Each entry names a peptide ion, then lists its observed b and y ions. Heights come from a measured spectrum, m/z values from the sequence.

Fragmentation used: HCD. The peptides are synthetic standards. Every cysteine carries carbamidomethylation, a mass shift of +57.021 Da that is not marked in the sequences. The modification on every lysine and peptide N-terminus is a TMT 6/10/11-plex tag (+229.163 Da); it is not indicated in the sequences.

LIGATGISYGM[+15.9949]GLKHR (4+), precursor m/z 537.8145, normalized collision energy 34
175.119;13.0 y(1),
312.178;1.0 y(2),
335.222;3.0 y(3)++,
348.538;2.0 y(7)+++,
402.892;4.0 y(8)+++,
420.274;7.0 y(5)++,
431.903;4.0 y(9)+++,
456.338;11.0 b(2),
488.605;1.0 y(11)+++,
493.792;3.0 y(6)++,
513.360;23.0 b(3),
522.303;44.0 y(7)++,
584.397;29.0 b(4),
603.834;30.0 y(8)++,
647.350;100.0 y(9)++,
685.445;10.0 b(5),
703.892;7.0 y(10)++,
732.403;17.0 y(11)++,
742.466;44.0 b(6),
782.927;2.0 y(12)++,
855.550;4.0 b(7),
942.582;2.0 b(8)

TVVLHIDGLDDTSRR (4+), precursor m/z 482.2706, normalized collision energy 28
175.119;13.0 y(1),
209.630;1.0 y(3)++,
260.154;60.0 y(4)++,
317.667;37.0 y(5)++,
331.218;6.0 b(1),
375.180;3.0 y(6)++,
390.252;42.0 b(5)++,
418.252;2.0 y(3),
428.881;38.0 y(11)+++,
430.286;31.0 b(2),
431.723;2.0 y(7)++,
446.795;5.0 b(6)++,
460.233;70.0 y(8)++,
466.576;5.0 y(12)+++,
504.308;13.0 b(7)++,
517.747;72.0 y(9)++,
519.300;5.0 y(4),
529.355;72.0 b(3),
532.819;11.0 b(8)++,
574.289;95.0 y(10)++,
584.654;1.0 b(14)+++,
589.361;3.0 b(9)++,
634.327;7.0 y(5),
642.439;100.0 b(4),
642.818;31.0 y(11)++,
646.874;13.0 b(10)++,
699.360;7.0 y(12)++,
704.388;14.0 b(11)++,
748.894;2.0 y(13)++,
779.498;7.0 b(5),
919.459;2.0 y(8)

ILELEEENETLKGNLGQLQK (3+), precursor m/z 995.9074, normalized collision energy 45
343.254;100.0 b(1),
376.276;41.0 y(1),
456.338;50.0 b(2),
504.334;24.0 y(2),
585.381;94.0 b(3),
617.418;18.0 y(3),
698.465;34.0 b(4),
722.456;2.0 y(9)++,
745.477;5.0 y(4),
778.998;1.0 y(10)++,
802.498;19.0 y(5),
827.508;43.0 b(5),
829.522;2.0 y(11)++,
915.582;8.0 y(6),
950.538;3.0 b(12)++,
956.550;25.0 b(6),
1029.625;4.0 y(7),
1036.070;1.0 b(14)++,
1085.593;15.0 b(7),
1086.647;15.0 y(8),
1199.636;9.0 b(8),
1328.678;8.0 b(9),
1429.726;3.0 b(10),
1542.810;2.0 b(11)

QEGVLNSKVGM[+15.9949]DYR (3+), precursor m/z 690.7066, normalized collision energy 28
175.119;6.1 y(1),
338.182;100.0 y(2),
358.229;3.0 b(1),
487.271;3.0 b(2),
657.893;6.1 b(8)++,
707.427;6.1 b(9)++,
866.969;36.4 b(12)++,
957.520;6.1 b(7)

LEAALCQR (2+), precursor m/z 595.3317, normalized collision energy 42
175.119;54.0 y(1),
303.178;13.0 y(2),
343.254;26.0 b(1),
463.208;9.0 y(3),
472.297;37.0 b(2),
543.334;53.0 b(3),
576.292;7.0 y(4),
614.371;100.0 b(4),
647.329;8.0 y(5),
718.366;32.0 y(6),
727.455;33.0 b(5),
847.409;22.0 y(7),
887.486;6.0 b(6)

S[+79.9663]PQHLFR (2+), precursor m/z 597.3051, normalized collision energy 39
175.119;91.0 y(1),
322.187;24.0 y(2),
380.173;22.0 b(4)++,
397.169;55.0 b(1),
399.224;3.0 y(6)++,
435.271;16.0 y(3),
436.715;5.0 b(5)++,
572.330;28.0 y(4),
622.280;13.0 b(3),
700.389;9.0 y(5),
759.339;5.0 b(4),
797.442;100.0 y(6)

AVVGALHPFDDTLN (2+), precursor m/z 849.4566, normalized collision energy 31
133.061;2.0 y(1),
246.145;3.0 y(2),
301.207;12.0 b(1),
400.276;17.0 b(2),
439.276;40.0 b(7)++,
487.803;8.0 b(8)++,
499.344;15.0 b(3),
556.366;8.0 b(4),
561.337;19.0 b(9)++,
577.246;3.0 y(5),
618.851;39.0 b(10)++,
627.403;43.0 b(5),
676.364;65.0 b(11)++,
724.315;1.0 y(6),
726.888;57.0 b(12)++,
740.487;100.0 b(6),
783.430;33.0 b(13)++,
821.368;44.0 y(7),
877.546;80.0 b(7),
958.427;4.0 y(8),
1199.569;1.0 y(11),
1298.638;1.0 y(12)

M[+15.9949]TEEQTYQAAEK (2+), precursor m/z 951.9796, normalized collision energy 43
376.276;100.0 y(1),
377.206;13.0 b(1),
478.253;2.0 b(2),
505.318;39.0 y(2),
576.355;42.0 y(3),
607.296;3.0 b(3),
647.393;37.0 y(4),
736.339;4.0 b(4),
775.451;14.0 y(5),
864.397;3.0 b(5),
938.514;14.0 y(6),
965.445;2.0 b(6),
1039.562;6.0 y(7),
1167.621;3.0 y(8),
1296.663;2.0 y(9),
1425.706;4.0 y(10)

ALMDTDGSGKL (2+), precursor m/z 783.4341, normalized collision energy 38
301.207;78.0 b(1),
414.291;48.0 b(2),
489.360;13.0 y(2),
545.332;27.0 b(3),
546.381;14.0 y(3),
660.359;76.0 b(4),
690.435;100.0 y(5),
717.887;19.0 b(10)++,
761.406;18.0 b(5),
805.462;25.0 y(6),
876.433;60.0 b(6),
906.509;36.0 y(7),
1021.536;16.0 y(8),
1152.577;12.0 y(9),
1265.661;11.0 y(10)